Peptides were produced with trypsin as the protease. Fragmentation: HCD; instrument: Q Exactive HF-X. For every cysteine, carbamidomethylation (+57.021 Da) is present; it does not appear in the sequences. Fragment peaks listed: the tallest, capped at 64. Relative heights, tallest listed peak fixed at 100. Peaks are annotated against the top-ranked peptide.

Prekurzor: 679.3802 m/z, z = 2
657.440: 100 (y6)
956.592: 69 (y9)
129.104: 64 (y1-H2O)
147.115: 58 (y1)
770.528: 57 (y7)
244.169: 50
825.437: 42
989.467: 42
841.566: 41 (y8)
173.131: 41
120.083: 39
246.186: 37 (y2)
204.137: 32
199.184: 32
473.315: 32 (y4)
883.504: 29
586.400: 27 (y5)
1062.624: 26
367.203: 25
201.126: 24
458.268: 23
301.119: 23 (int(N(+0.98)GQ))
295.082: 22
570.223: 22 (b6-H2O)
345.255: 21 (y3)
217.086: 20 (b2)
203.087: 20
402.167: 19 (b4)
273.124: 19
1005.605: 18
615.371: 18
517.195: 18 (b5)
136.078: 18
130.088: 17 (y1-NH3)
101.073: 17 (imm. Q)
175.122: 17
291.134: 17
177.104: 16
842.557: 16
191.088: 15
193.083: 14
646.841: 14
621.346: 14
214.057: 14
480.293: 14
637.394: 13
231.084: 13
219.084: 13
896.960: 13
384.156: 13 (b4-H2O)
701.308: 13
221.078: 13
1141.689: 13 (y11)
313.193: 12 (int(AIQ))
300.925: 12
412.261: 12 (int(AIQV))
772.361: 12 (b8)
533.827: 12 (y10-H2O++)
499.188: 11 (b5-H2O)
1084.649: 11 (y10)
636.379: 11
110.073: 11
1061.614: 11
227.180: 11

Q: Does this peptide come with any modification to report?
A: Yes - deamidation on N2.

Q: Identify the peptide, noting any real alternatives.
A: TN(+0.98)GQDAIAIQVVK
P(correct): 98%
Other possibilities: nothing close